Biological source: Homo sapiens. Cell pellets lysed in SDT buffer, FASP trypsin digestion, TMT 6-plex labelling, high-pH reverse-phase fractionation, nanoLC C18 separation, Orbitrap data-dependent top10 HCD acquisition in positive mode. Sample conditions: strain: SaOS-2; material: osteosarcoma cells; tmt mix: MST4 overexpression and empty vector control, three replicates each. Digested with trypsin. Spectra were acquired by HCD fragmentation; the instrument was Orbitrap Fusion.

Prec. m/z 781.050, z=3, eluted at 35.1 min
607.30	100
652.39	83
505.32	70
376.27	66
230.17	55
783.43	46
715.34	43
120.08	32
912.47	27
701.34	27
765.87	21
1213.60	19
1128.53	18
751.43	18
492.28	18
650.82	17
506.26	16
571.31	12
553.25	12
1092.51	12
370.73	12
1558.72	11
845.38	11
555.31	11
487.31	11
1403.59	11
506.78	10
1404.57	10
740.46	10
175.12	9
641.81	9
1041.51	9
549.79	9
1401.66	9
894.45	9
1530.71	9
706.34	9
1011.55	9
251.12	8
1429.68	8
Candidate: [TMT6plex]-REGPVGGESDSEEMFEK[TMT6plex]
Chance of being right: 99%
PTMs: a TMT 6/10/11-plex tag on the N-terminus and a TMT 6/10/11-plex tag on K17 | Formula: C93[13C]8H159N23[15N]2O36S | Calculated mass: 2340.1309 Da | Backbone bonds with an ion: 9 of 16 | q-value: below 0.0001 | Protein's organism: Homo sapiens
Fragment matches: Imm-F = 120.08, cleaved tag = 230.17, y1 = 376.27, y2 = 505.32, b9^2 = 549.79, b3-NH3 = 555.31, b10^2 = 607.30, b11-H2O^2 = 641.81, b11^2 = 650.82, y3 = 652.39, b12-H2O^2 = 706.34, b12^2 = 715.34, b5-NH3 = 751.43, y4 = 783.43, b14^2 = 845.38, y5-H2O = 894.45, y5 = 912.47, b8 = 1011.55, y6 = 1041.51, y7 = 1128.53, b10 = 1213.60, b12 = 1429.68, a13 = 1530.71, b13 = 1558.72